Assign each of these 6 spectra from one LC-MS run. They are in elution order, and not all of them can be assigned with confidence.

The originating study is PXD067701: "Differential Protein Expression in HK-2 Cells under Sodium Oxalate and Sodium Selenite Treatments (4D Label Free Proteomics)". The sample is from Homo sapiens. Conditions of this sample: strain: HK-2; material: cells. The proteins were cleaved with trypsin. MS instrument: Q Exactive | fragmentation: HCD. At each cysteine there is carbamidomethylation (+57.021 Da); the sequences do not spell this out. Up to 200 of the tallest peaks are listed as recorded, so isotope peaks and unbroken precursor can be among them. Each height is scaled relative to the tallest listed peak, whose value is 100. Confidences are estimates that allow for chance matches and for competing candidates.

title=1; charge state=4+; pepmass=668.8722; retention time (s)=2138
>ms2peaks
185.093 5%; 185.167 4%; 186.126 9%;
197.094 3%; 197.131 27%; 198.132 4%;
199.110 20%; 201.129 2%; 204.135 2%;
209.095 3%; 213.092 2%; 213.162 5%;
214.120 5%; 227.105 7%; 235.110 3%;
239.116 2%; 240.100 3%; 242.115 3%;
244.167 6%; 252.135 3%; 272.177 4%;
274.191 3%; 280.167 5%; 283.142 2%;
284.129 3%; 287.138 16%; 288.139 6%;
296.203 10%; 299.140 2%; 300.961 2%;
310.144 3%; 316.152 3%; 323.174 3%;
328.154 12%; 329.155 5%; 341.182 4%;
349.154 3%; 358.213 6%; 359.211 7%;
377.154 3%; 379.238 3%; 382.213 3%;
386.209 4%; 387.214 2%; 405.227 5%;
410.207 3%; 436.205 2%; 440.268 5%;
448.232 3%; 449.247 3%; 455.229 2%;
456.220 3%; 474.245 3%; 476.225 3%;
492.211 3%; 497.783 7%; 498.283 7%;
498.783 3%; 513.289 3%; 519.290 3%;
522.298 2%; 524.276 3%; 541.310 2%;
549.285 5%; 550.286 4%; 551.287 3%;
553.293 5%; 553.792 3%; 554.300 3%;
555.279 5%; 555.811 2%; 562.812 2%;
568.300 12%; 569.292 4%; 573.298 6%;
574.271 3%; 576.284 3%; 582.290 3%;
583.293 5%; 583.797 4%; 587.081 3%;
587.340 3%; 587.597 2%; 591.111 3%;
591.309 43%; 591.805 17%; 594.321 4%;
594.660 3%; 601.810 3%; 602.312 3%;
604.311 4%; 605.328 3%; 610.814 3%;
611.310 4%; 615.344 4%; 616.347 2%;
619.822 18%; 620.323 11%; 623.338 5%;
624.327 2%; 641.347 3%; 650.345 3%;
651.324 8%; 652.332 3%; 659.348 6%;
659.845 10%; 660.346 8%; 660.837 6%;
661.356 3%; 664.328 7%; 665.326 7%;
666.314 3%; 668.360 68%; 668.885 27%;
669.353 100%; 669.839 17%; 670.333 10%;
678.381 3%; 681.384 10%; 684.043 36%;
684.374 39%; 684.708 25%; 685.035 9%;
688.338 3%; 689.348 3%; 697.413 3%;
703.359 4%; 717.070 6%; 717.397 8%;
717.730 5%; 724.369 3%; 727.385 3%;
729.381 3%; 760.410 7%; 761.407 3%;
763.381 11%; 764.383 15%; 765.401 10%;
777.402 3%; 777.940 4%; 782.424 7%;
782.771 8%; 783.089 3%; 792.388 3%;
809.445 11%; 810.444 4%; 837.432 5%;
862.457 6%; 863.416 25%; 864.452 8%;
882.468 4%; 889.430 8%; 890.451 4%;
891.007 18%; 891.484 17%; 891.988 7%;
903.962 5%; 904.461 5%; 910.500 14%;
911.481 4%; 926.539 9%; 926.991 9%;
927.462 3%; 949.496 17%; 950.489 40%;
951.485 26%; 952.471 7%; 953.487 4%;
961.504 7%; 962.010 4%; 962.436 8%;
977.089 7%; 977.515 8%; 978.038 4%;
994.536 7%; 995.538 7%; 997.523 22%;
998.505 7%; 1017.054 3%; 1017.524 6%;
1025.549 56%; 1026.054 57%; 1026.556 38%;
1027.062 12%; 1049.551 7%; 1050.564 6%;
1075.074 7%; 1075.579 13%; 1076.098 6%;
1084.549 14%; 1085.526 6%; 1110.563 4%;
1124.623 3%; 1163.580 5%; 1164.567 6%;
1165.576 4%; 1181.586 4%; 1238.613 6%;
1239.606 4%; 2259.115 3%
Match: no peptide assigned

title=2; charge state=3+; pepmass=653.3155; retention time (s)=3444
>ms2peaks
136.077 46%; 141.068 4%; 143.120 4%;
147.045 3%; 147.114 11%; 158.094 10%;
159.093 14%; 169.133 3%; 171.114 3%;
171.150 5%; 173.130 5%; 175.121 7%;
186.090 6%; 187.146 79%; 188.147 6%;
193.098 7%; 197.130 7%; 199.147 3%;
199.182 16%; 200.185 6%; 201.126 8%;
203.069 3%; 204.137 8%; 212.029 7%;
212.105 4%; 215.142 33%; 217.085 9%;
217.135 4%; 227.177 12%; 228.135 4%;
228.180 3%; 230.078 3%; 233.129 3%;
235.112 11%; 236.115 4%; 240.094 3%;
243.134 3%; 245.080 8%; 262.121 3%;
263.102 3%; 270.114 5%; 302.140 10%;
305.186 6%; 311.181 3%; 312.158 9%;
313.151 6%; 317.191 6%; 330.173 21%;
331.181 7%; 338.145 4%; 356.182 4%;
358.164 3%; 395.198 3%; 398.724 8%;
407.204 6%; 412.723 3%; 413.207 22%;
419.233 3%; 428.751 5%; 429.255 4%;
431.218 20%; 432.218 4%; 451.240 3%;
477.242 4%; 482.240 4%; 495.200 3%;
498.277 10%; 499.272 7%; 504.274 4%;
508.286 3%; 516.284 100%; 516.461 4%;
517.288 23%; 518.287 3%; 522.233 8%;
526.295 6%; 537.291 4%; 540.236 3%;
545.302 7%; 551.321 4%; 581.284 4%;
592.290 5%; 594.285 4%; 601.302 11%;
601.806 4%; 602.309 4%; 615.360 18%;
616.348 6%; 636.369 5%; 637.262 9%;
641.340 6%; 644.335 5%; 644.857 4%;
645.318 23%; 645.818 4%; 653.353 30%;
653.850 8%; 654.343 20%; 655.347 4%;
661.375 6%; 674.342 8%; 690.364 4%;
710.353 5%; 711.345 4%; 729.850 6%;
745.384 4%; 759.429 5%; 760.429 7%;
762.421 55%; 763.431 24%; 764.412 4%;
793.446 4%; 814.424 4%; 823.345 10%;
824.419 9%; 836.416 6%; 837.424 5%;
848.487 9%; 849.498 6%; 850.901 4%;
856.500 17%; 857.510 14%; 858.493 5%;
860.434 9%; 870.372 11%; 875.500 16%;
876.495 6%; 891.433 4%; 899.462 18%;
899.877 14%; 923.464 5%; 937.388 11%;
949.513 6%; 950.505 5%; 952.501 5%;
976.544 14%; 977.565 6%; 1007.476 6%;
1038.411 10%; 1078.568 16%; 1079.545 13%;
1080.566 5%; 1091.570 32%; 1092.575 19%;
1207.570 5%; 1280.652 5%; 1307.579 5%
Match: NAEELGHEAFWEQELR (65%); alternatively anything else (35%)
Assignments:
y1: 175.121
y4: 545.302
y5: 674.342
y6: 860.434
y7: 1007.476
y9: 1207.570
b2: 186.090
b5-NH3: 540.236
a2: 158.094
imm(W): 159.093

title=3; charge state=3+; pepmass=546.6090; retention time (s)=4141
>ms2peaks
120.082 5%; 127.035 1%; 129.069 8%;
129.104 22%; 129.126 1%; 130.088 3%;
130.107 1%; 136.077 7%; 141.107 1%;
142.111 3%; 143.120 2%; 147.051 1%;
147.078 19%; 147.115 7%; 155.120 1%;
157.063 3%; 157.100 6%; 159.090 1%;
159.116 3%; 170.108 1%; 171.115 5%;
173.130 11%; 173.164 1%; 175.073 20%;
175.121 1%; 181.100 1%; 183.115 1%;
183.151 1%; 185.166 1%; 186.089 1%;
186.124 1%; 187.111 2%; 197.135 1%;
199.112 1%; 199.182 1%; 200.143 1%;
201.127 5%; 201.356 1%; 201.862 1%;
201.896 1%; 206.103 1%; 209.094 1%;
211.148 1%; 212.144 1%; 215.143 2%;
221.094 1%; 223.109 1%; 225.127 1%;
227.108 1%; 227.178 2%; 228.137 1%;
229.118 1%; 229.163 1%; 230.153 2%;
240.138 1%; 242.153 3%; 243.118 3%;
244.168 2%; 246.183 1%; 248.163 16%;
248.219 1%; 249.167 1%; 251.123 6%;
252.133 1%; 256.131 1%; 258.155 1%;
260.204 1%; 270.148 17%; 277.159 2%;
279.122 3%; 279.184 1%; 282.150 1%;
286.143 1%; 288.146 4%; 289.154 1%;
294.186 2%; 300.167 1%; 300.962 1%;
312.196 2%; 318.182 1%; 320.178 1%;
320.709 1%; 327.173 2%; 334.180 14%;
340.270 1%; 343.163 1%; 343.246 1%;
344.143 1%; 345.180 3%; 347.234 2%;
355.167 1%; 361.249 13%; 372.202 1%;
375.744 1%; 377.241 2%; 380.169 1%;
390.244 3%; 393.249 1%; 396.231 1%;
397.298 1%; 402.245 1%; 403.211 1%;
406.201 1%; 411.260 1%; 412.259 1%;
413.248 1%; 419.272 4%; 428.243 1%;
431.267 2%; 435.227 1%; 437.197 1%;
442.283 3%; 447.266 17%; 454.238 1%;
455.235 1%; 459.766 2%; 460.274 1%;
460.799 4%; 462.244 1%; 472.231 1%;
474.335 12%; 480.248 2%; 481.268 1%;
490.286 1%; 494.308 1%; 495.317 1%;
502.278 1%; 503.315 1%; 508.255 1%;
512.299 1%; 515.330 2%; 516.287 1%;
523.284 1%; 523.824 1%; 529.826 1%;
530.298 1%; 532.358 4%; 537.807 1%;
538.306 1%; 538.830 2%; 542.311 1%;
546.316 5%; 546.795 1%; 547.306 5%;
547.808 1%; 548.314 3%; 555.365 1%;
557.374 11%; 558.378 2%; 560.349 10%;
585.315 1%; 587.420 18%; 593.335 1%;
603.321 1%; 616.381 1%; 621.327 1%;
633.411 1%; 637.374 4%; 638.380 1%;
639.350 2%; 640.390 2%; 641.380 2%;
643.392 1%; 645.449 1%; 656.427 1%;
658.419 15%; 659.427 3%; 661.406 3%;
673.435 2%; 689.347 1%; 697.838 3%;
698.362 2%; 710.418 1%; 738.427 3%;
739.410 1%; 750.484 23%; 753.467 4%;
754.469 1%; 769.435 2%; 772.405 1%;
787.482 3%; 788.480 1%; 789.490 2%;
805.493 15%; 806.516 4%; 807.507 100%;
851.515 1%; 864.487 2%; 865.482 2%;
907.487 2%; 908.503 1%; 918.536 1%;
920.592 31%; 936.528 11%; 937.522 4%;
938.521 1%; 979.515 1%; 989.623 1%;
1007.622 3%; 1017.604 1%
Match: unassigned

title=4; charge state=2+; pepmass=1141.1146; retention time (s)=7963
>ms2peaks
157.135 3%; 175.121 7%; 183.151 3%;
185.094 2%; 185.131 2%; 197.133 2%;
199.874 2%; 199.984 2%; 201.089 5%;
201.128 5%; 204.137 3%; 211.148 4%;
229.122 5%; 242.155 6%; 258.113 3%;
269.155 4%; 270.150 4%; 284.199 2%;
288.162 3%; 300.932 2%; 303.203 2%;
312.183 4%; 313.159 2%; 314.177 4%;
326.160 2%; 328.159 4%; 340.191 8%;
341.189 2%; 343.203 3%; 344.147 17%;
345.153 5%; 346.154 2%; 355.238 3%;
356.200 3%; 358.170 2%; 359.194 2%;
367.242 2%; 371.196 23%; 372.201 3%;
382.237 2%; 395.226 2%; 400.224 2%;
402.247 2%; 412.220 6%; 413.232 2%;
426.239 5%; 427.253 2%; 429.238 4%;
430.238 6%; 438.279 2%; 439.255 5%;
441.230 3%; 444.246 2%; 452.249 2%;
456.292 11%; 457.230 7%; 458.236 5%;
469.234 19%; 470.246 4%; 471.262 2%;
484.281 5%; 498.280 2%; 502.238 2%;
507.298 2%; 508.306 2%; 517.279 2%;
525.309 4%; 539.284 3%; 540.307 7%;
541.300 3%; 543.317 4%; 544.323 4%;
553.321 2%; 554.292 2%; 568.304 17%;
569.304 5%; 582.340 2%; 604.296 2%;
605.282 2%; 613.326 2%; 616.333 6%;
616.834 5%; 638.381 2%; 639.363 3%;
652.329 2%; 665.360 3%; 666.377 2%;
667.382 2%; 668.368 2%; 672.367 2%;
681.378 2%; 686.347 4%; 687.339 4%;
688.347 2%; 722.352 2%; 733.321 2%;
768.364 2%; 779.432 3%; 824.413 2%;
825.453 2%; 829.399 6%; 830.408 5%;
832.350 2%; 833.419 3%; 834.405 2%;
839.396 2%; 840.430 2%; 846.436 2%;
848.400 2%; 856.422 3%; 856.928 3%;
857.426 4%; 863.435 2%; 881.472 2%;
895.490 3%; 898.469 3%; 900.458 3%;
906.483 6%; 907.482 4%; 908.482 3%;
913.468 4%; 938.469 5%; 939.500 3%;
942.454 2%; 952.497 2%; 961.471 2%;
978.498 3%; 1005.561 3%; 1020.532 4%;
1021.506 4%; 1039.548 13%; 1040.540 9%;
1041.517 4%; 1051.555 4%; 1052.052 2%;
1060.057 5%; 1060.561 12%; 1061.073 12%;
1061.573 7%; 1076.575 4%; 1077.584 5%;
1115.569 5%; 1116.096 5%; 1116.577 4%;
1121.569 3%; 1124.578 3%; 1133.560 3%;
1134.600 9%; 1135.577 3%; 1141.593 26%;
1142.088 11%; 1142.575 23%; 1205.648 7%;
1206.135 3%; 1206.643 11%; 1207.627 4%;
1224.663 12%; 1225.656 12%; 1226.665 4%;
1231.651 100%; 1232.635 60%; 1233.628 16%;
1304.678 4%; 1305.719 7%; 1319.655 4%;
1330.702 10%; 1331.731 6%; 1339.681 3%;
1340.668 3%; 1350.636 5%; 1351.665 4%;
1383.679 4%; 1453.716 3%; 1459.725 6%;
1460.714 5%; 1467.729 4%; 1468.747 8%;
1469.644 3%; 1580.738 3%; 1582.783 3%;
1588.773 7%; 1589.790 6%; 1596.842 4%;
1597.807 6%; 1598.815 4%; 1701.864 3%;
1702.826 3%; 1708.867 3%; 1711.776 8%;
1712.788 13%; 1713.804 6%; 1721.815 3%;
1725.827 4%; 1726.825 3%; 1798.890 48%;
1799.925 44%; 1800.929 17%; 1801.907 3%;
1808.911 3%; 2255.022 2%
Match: none found

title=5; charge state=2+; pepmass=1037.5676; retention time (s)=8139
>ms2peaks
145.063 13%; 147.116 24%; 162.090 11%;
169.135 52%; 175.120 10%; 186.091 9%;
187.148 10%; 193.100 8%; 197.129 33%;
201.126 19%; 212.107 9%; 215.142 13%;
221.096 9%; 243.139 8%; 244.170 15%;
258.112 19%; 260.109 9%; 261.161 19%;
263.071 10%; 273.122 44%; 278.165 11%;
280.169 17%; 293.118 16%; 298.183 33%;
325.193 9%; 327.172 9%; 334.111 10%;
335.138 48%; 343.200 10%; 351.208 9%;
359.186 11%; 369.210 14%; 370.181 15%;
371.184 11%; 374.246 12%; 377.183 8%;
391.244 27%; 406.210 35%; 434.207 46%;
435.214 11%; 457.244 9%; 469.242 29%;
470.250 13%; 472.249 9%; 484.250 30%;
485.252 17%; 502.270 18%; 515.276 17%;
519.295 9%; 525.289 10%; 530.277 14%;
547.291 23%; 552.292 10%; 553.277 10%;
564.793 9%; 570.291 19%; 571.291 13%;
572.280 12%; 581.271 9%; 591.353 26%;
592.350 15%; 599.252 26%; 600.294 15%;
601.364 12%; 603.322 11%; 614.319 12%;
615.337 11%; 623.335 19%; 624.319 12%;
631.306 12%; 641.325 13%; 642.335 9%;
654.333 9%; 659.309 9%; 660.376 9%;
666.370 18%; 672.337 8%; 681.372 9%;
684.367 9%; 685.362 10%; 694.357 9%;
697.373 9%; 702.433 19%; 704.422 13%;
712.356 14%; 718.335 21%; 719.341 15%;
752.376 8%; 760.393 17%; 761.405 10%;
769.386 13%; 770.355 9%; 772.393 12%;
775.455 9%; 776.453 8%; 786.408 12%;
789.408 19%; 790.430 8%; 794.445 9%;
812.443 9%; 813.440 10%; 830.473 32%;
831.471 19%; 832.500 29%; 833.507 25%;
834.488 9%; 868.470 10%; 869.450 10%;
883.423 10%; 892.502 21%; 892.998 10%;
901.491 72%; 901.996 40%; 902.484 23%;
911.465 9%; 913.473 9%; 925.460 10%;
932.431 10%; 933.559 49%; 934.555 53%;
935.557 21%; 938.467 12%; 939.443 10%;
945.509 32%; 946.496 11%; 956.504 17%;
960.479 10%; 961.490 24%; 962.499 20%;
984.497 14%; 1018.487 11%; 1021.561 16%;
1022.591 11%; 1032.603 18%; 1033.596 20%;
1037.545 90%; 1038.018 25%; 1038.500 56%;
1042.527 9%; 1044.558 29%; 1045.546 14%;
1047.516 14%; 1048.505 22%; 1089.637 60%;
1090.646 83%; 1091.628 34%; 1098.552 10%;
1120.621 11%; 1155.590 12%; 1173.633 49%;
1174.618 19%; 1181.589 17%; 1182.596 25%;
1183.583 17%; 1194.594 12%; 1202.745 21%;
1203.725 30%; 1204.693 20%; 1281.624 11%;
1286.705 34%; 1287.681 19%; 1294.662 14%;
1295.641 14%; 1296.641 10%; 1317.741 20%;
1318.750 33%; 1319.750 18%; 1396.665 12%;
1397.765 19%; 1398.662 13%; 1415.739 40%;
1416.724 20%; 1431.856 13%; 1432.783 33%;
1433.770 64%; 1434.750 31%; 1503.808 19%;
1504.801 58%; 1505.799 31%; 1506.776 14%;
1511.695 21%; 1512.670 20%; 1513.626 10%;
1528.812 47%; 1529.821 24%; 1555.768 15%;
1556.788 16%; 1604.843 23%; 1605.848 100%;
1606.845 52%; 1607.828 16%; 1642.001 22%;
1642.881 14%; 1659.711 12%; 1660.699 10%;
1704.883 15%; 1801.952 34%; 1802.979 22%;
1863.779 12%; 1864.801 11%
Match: none found

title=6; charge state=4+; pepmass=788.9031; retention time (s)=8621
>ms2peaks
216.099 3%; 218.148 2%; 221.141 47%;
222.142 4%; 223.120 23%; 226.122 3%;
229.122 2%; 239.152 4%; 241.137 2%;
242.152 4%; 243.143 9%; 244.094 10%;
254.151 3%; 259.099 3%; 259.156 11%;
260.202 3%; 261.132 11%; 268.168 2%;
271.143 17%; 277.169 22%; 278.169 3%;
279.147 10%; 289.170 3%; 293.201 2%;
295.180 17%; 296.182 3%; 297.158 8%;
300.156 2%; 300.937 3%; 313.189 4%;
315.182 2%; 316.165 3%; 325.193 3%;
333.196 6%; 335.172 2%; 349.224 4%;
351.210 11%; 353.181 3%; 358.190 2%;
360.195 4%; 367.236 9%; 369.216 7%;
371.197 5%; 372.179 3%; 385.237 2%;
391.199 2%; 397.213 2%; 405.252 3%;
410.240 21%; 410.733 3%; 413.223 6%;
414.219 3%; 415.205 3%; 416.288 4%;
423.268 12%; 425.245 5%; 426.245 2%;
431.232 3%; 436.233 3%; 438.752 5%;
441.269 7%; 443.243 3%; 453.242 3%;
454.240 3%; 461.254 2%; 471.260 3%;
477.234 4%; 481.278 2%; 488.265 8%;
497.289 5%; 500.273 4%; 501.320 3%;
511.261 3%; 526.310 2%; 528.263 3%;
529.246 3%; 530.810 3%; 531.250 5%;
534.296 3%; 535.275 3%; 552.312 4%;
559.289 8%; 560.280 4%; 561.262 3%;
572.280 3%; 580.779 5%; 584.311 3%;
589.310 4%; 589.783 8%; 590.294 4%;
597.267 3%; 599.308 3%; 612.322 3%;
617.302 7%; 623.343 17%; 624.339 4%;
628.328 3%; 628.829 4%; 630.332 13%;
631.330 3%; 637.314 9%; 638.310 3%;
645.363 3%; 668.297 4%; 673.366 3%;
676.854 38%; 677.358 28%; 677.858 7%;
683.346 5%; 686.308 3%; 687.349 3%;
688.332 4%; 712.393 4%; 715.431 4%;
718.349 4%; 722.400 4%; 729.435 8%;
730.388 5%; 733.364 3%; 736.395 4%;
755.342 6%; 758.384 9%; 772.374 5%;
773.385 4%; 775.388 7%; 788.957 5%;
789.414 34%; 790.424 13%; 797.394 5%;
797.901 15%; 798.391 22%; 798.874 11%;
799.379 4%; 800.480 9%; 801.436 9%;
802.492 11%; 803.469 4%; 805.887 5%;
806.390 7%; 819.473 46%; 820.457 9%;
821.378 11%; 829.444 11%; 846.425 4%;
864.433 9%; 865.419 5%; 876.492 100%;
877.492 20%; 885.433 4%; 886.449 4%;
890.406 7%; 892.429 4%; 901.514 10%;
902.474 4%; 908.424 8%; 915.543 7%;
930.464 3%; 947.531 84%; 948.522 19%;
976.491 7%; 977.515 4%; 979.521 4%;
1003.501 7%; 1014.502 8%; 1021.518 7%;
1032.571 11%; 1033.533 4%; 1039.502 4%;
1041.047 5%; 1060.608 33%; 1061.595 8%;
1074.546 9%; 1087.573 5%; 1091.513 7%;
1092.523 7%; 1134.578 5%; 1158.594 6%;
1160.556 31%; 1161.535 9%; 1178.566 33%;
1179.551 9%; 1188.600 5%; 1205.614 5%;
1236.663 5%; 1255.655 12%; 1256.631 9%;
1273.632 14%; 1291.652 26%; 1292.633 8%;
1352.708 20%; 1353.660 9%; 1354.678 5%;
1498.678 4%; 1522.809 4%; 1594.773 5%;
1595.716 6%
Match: unassigned